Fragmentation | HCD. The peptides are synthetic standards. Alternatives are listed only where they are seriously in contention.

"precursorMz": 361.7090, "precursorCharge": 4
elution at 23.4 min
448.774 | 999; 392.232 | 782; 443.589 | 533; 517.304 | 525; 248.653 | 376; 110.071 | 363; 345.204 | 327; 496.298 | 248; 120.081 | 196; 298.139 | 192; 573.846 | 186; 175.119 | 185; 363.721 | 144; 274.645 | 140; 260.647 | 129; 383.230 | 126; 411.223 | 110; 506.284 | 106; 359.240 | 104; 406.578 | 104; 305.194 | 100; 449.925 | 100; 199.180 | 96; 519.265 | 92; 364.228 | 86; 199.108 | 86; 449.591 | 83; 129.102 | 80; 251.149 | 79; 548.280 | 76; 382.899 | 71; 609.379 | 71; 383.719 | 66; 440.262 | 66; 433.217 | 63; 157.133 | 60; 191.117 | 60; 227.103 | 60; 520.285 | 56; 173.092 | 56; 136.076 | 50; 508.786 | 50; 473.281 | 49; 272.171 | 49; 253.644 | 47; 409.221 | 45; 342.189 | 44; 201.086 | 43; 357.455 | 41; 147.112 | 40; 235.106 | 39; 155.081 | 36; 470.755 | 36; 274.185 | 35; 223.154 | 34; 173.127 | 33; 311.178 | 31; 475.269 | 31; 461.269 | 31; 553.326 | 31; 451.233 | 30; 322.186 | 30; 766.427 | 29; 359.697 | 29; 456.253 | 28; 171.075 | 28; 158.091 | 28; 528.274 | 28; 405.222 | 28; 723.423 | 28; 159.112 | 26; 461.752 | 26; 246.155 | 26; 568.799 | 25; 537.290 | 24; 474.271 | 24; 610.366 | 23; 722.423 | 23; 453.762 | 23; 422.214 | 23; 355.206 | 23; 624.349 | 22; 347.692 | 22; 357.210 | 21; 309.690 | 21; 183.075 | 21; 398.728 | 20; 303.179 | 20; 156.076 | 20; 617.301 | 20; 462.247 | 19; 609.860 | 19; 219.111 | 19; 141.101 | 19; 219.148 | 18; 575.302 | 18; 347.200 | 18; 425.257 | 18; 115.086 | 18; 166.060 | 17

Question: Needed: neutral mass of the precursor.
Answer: Neutral mass = 4 × (m/z − 1.00728) = 1442.807 Da.

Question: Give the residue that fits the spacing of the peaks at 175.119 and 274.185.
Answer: Taking the difference yields 99.066, in agreement with valine (V), residue mass 99.068.

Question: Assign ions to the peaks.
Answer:
175.12 y1 +R
274.19 y2 +V
473.28 y4 +QA
363.72 y6++ +PR
392.23 y7++ +G
448.77 y8++ +L
517.30 y9++ +H
345.20 y9+++
573.85 y10++ +I
382.90 y10+++
406.58 y11+++ +A
449.59 y12+++ +E
227.10 b2 +PE
298.14 b3 +A
411.22 b4 +I
548.28 b5 +H
274.65 b5++
359.70 b7++ +LG
158.09 y1-NH3
456.25 y4-NH3
355.21 y6-NH3++
766.43 y7-NH3
383.72 y7-NH3++
440.26 y8-NH3++
508.79 y9-NH3++
199.11 a2
383.23 a4
520.29 a5
357.21 prec-H2O++++
357.46 prec-NH3++++
155.08 int GP
173.09 int EA-CO
183.08 int EA-H2O
201.09 int EA
223.15 int IH-CO
251.15 int IH
322.19 int AIH
405.22 int HLGP
110.07 immonium H
449.93 y12+++ isotope

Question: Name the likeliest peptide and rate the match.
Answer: {"PEAIHLGPRQAVR": "very strong, 99%"}

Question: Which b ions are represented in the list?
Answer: b2, b3, b4, b5 and b7.

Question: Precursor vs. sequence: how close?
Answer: Taking 361.7099 as the calculated m/z, the error equals -2.6 ppm.